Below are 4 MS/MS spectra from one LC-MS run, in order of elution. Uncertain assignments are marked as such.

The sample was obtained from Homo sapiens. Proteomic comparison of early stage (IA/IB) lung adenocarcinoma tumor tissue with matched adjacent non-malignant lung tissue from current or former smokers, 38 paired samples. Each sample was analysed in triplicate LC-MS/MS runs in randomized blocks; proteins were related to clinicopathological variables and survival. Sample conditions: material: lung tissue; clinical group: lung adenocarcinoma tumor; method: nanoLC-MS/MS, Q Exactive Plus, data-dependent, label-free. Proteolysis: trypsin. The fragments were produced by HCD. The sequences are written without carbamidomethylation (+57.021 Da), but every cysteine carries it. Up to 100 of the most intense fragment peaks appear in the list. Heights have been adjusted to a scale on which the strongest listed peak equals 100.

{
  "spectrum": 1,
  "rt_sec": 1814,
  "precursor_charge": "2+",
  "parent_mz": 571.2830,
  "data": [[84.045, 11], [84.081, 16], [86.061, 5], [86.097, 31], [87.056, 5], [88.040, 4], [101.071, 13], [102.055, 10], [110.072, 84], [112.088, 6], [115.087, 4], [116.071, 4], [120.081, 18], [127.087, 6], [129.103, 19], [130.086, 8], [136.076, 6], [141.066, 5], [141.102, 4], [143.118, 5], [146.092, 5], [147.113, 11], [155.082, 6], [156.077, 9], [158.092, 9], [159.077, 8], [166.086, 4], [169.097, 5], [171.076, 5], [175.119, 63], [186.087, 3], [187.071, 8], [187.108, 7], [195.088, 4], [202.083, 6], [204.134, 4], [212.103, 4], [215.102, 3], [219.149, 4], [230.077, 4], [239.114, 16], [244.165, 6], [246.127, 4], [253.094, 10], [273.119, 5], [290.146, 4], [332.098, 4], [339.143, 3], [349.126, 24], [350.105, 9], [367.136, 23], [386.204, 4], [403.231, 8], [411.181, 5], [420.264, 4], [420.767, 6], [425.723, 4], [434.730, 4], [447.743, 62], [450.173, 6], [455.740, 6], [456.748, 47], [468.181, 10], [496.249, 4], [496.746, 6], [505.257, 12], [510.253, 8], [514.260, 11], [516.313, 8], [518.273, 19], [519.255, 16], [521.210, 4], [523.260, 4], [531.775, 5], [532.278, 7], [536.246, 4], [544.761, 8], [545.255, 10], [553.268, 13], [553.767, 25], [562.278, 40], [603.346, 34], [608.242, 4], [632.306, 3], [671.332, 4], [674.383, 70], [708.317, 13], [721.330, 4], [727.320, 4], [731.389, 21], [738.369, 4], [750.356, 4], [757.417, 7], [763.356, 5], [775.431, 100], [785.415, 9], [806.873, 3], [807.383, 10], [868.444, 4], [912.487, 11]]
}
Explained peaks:
* 86.097 = imm L/I
* 87.056 = a1
* 88.040 = imm D
* 110.072 = imm H
* 112.088 = imm R-NH3
* 141.066 = int AS-H2O
* 158.092 = y1-NH3
* 159.077 = int AS
* 175.119 = y1
* 202.083 = a2
* 230.077 = b2
* 239.114 = int HT
* 253.094 = int N[+0.9840]H
* 273.119 = y2-NH3
* 290.146 = y2
* 339.143 = a3
* 349.126 = b3-H2O
* 367.136 = b3
* 386.204 = y3-NH3
* 403.231 = y3
* 447.743 = y8-H2O^2+
* 450.173 = b4-H2O
* 456.748 = y8^2+
* 468.181 = b4
* 505.257 = y9-H2O^2+
* 514.260 = y9^2+
* 516.313 = y4
* 521.210 = b5-H2O
* 562.278 = precursor-H2O^2+
* 603.346 = y5
* 608.242 = b6-H2O
* 674.383 = y6
* 721.330 = b7-H2O
* 757.417 = y7-H2O
* 775.431 = y7
* 912.487 = y8
Peptide: NN[+0.9840]HTASILDR [favoured, 70%]; or N[+0.9840]NHTASILDR [outside chance, 25%]
These differ only in where the modification sits.

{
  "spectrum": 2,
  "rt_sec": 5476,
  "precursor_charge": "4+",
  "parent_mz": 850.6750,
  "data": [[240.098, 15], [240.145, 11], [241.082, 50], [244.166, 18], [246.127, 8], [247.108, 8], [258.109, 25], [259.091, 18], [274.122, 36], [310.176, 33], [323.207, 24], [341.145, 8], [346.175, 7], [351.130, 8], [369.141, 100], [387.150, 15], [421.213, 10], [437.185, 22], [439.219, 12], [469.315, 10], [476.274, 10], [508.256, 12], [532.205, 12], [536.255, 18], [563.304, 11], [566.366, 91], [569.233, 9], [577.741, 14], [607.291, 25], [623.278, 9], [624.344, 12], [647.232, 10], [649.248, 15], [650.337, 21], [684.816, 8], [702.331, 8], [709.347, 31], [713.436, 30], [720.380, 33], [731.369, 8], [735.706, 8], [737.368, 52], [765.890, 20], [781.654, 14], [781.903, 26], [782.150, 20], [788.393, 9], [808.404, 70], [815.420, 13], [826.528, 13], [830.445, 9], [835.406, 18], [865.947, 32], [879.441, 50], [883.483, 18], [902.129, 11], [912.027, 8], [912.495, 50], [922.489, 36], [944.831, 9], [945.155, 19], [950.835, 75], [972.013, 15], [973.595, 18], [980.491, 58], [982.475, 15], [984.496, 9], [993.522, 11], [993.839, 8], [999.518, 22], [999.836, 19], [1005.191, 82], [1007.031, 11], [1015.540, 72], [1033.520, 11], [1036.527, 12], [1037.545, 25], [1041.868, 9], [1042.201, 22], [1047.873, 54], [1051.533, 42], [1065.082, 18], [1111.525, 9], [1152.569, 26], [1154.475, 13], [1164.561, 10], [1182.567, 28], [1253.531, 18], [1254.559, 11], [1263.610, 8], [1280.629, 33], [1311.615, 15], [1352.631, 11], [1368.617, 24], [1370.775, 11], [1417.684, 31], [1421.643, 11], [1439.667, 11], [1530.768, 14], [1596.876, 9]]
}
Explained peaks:
* 240.098 = int EQ-H2O
* 241.082 = b2-H2O
* 258.109 = int EQ
* 259.091 = b2
* 310.176 = y2
* 369.141 = b3-H2O
* 387.150 = b3
* 421.213 = y3-H2O
* 439.219 = y3
* 532.205 = b4-H2O
* 577.741 = b9-H2O^2+
* 624.344 = y5
* 647.232 = b5-H2O
* 709.347 = y11^2+
* 765.890 = y12^2+
* 788.393 = b20^3+
* 815.420 = y13^2+
* 835.406 = b14^2+
* 865.947 = y14^2+
* 883.483 = y22^3+
* 912.495 = y23^3+
* 922.489 = y15^2+
* 950.835 = y24^3+
* 972.013 = y16^2+
* 1005.191 = y25^3+
* 1007.031 = y17-NH3^2+
* 1015.540 = y17^2+
* 1037.545 = y8
* 1047.873 = y26^3+
* 1051.533 = b18-H2O^2+
* 1065.082 = y18^2+
* 1152.569 = y9
* 1154.475 = b9-H2O
* 1253.531 = b10-H2O
* 1263.610 = y10-NH3
* 1280.629 = y10
* 1352.631 = b11-H2O
* 1417.684 = y11
* 1439.667 = b12-H2O
* 1530.768 = y12
Peptide: EEQYN[+0.9840]STYRVVSVLTVLHQDWLNGKEYK [secure, 98%]

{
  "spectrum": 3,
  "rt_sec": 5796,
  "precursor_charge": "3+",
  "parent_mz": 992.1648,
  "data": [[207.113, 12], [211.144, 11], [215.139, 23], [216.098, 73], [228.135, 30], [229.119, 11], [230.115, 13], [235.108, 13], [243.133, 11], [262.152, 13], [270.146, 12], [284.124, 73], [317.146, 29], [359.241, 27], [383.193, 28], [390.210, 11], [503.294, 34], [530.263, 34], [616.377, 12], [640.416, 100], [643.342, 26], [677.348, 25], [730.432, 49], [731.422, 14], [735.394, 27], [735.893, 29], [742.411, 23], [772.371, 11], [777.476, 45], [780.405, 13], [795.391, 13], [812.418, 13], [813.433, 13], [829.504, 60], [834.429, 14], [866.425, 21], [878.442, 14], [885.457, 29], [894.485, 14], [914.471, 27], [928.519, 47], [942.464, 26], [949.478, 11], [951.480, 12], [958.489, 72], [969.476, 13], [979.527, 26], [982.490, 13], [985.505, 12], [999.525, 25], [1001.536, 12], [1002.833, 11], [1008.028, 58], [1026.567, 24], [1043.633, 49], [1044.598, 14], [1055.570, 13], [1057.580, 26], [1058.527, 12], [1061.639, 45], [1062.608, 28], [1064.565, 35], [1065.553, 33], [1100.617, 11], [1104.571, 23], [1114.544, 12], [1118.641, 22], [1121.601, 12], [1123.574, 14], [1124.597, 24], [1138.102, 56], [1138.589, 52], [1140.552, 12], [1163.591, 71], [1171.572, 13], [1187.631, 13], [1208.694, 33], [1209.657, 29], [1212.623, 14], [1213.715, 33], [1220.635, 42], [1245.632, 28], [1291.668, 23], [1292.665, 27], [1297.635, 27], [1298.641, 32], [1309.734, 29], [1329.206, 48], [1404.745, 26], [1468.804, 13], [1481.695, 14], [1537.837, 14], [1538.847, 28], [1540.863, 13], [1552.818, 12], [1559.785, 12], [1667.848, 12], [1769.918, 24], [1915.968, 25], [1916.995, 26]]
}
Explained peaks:
* 216.098 = b2
* 270.146 = int TPA
* 284.124 = int PAD
* 317.146 = b3
* 359.241 = y3
* 383.193 = int PADV
* 530.263 = int PADVF
* 640.416 = y6
* 643.342 = int PADVFI
* 777.476 = y7
* 834.429 = y16^2+
* 942.464 = b9-NH3
* 949.478 = y18-H2O^2+
* 958.489 = y18^2+
* 1008.028 = y19^2+
* 1044.598 = y11-NH3
* 1055.570 = y20-H2O^2+
* 1064.565 = y20^2+
* 1138.102 = y21^2+
* 1187.631 = y22^2+
* 1208.694 = y12
* 1309.734 = y13
* 1329.206 = y25^2+
* 1552.818 = y15
* 1667.848 = y16
* 1915.968 = y18
Peptide: TNTPADVFIVFTDNETFAGGVHPAIALR via the M+1 peak [probable, 90%]

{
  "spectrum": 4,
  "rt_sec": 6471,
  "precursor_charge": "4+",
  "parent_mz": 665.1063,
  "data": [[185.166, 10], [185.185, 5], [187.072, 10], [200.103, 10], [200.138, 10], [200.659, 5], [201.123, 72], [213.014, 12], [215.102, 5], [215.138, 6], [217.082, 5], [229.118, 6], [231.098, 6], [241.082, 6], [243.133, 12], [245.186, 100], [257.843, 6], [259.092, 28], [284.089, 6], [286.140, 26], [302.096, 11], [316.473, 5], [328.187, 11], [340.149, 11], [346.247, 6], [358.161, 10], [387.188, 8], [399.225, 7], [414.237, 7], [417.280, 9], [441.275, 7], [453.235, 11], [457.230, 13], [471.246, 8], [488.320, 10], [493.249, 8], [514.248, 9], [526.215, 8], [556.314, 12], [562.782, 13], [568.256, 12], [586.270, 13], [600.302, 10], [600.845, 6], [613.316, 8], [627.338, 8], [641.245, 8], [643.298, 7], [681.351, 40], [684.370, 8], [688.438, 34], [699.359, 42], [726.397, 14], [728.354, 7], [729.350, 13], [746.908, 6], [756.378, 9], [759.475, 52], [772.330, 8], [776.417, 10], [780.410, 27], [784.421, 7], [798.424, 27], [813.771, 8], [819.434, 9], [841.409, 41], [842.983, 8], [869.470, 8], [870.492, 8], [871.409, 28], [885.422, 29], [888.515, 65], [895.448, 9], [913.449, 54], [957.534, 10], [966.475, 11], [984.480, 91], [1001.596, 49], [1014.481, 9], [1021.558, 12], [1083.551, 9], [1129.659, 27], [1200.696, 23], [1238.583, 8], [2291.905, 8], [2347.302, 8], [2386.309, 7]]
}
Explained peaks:
* 201.123 = b2
* 284.089 = int EGD-H2O
* 286.140 = int GDL
* 302.096 = int EGD
* 340.149 = int DLE-H2O
* 346.247 = y3
* 358.161 = int DLE
* 387.188 = b4
* 417.280 = y4
* 471.246 = int LEDL
* 488.320 = y5
* 600.845 = y12^2+
* 688.438 = y7
* 759.475 = y8
* 776.417 = y22^3+
* 819.434 = y23^3+
* 842.983 = y16^2+
* 888.515 = y9
* 1001.596 = y10
* 1021.558 = y19^2+
* 1129.659 = y11
* 1200.696 = y12
Peptide: SLEGDLEDLKDQIAQLEASLAAAKK via the M+1 peak [probable, 90%]